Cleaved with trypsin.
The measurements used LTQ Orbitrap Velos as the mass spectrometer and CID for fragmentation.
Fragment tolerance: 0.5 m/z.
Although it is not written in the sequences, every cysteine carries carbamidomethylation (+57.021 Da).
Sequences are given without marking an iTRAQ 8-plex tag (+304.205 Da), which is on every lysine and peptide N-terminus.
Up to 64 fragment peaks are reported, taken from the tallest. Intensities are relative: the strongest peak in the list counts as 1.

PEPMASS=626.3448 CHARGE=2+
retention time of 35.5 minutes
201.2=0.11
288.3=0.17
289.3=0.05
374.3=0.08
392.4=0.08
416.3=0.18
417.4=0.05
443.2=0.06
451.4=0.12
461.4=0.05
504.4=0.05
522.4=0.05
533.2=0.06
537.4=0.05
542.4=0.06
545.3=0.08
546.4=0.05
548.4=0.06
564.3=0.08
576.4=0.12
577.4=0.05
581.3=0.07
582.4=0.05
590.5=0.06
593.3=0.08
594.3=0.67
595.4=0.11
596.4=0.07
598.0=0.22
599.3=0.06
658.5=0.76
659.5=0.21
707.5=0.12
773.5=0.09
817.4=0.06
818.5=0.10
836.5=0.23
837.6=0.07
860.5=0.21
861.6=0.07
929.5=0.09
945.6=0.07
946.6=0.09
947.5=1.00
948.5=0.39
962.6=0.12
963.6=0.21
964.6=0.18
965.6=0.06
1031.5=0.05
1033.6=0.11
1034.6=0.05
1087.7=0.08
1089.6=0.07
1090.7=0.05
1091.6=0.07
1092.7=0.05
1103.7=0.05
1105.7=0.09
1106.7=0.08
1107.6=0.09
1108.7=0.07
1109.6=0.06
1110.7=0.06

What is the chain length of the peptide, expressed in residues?
The peptide has 8 residues.

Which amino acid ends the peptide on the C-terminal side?
It is arginine (R).

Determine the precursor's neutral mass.
Result 1250.675 Da; calc: (m/z − 1.00728) × 2.

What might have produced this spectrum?
1. SSDLEQLR, probability 99%

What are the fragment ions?
947.5 (b6-NH3), 658.5 (y5), 594.3 (b3), 948.5 (b6-NH3 isotope), 836.5 (b5), 860.5 (y7), 659.5 (y5 isotope), 964.6 (b6), 416.3 (y3), 288.3 (y2), 576.4 (b3-H2O), 707.5 (b4), 451.4 (a2), 595.4 (b3 isotope), 818.5 (b5-H2O), 946.6 (b6-H2O), 773.5 (y6), 392.4 (b1), 861.6 (y7 isotope), 837.6 (b5 isotope), 965.6 (b6 isotope), 461.4 (b2-H2O), 577.4 (b3-H2O isotope), 417.4 (y3 isotope)

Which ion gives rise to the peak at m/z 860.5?
m/z 860.5 is due to y7, that is, the last 7 residues (SDLEQLR), charge 1+.

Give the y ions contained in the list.
y2, y3, y5, y6 and y7.

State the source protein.
Proton-coupled zinc antiporter SLC30A9, mitochondrial (Slc30a9, A0A8I5ZUD8, Rattus norvegicus), residues 143 to 150.

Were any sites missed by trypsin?
There are none.